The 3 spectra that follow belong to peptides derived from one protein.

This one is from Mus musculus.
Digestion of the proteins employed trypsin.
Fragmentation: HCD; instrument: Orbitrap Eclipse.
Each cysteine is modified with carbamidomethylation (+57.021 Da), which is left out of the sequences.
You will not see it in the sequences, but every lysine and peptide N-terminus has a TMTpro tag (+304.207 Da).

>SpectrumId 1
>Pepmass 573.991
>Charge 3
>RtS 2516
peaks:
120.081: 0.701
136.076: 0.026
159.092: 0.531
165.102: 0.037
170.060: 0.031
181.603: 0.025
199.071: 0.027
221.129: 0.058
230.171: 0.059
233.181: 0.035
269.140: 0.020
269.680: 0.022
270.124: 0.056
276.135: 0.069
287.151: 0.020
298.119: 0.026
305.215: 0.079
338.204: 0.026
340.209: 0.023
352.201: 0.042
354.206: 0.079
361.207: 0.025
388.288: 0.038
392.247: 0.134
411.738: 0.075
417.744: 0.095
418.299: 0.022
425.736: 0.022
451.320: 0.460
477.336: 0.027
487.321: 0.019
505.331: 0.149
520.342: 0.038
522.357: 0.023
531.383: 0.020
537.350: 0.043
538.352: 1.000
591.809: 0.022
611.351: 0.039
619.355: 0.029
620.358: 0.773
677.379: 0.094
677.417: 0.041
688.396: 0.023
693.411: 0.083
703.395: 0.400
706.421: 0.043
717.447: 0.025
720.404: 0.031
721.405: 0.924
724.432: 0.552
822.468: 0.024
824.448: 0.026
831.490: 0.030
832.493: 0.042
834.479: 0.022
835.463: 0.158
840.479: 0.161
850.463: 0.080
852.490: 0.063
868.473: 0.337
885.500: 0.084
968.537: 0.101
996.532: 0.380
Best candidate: SLDTFQWSK [0.99]
Explained peaks: 451.32 = y1 +K, 538.35 = y2 +S, 269.68 = y2 2+, 724.43 = y3 +W, 852.49 = y4 +Q, 392.25 = b1 +S, 505.33 = b2 +L, 620.36 = b3 +D, 721.41 = b4 +T, 868.47 = b5 +F, 996.53 = b6 +Q, 520.34 = y2-H2O, 706.42 = y3-H2O, 354.21 = y3-NH3 2+, 834.48 = y4-H2O, 835.46 = y4-NH3, 417.74 = y4-H2O 2+, 487.32 = b2-H2O, 703.40 = b4-H2O, 850.46 = b5-H2O, 477.34 = a2, 693.41 = a4, 840.48 = a5, 968.54 = a6, 276.14 = int FQ, 120.08 = F immonium, 159.09 = W immonium, 305.22 = whole tag

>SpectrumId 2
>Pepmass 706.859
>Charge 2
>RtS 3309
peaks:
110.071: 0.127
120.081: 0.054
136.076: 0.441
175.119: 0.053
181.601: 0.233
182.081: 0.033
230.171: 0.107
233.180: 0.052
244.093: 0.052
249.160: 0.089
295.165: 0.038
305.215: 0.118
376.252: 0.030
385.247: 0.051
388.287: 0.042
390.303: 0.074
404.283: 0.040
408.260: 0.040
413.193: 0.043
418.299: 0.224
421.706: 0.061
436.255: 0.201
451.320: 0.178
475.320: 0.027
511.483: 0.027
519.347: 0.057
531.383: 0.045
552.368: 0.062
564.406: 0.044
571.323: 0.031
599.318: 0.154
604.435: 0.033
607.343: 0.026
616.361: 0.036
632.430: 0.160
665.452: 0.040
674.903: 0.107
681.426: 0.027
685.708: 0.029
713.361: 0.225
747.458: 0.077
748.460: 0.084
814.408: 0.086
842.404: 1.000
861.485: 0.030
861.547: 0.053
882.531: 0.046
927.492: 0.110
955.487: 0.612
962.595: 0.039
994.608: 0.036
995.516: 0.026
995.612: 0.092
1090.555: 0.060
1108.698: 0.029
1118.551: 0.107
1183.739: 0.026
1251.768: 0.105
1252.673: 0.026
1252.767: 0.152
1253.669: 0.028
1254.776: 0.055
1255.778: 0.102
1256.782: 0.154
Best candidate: MYNELYIY [0.99]
Explained peaks: 182.08 = y1 +Y, 295.17 = y2 +I, 436.26 = b1 +M, 599.32 = b2 +Y, 713.36 = b3 +N, 842.40 = b4 +E, 955.49 = b5 +L, 1118.55 = b6 +Y, 408.26 = a1, 814.41 = a4, 927.49 = a5, 1090.56 = a6, 244.09 = int NE, 136.08 = Y immonium, 305.22 = whole tag

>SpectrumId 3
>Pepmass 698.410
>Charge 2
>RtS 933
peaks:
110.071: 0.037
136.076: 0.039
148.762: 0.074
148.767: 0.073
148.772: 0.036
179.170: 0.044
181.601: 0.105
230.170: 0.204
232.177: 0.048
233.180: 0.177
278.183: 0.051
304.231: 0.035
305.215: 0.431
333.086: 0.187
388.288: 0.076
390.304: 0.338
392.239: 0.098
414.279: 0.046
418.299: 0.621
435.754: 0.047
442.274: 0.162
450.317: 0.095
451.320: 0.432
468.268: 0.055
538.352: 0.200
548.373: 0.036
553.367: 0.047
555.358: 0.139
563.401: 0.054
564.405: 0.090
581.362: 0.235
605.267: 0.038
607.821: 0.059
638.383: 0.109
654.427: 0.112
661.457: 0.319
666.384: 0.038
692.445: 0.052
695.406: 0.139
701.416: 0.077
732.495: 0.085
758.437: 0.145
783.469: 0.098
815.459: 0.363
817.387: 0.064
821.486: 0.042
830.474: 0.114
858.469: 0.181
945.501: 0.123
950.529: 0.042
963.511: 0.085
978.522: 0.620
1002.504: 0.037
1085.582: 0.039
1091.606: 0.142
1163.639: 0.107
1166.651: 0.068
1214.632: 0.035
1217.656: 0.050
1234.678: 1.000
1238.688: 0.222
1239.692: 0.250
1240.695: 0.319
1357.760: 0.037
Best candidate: IYGGYSK [0.99]
Explained peaks: 451.32 = y1 +K, 538.35 = y2 +S, 701.42 = y3 +Y, 758.44 = y4 +G, 815.46 = y5 +G, 978.52 = y6 +Y, 418.30 = b1 +I, 581.36 = b2 +Y, 638.38 = b3 +G, 695.41 = b4 +G, 858.47 = b5 +Y, 945.50 = b6 +S, 390.30 = a1, 553.37 = a2, 830.47 = a5, 136.08 = Y immonium, 305.22 = whole tag

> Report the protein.
Kelch domain-containing protein 4 (Klhdc4, Q921I2).

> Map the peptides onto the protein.
MYNELYIY (93-100), SLDTFQWSK (212-220), IYGGYSK (246-252).

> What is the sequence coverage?
The peptides include 24 of the 584 residues of the protein (4%).